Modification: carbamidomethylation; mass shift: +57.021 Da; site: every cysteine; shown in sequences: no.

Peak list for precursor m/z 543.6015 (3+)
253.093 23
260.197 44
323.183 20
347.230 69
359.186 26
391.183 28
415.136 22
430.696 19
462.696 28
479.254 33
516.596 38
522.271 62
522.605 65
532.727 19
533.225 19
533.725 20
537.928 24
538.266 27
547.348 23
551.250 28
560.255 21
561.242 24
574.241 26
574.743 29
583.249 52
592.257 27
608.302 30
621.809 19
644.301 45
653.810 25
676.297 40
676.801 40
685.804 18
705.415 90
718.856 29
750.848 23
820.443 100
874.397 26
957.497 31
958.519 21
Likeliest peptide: KGHMAM(+15.99)HDGTTVSLK (prob. 55%); else KGHM(+15.99)AMHDGTTVSLK (prob. 40%)
The site of the modification is ambiguous.
Source protein: Basic juvenile hormone-suppressible protein 1 (LOC113509921, A0A6J1WF64)
Protein positions: 354-368
Taxon: Galleria mellonella
Neutral mass: 1627.783 Da
Assigned peaks, taking the likeliest candidate:
260.197 → y2
347.230 → y3
547.348 → y5
705.415 → y7
820.443 → y8
957.497 → y9
479.254 → y9++
653.810 → y12++
750.848 → y14++
323.183 → b3
462.696 → b8++
592.257 → b11++
621.809 → y12-CH4SO++
718.856 → y14-CH4SO++
608.302 → b6-CH4SO
532.727 → b10-H2O++
583.249 → b11-H2O++
676.297 → b13-H2O++
522.271 → precursor-CH4SO+++
537.928 → precursor-NH3+++
253.093 → internal HD
522.605 → precursor-CH4SO+++ M+1
533.225 → b10-H2O++ M+1
533.725 → b10-H2O++ M+2
538.266 → precursor-NH3+++ M+1
676.801 → b13-H2O++ M+1

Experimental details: Organism: Galleria mellonella. Sample details: material: saliva; time: larva; medium: beeswax. The digest was prepared with trypsin. Recorded on Q Exactive HF.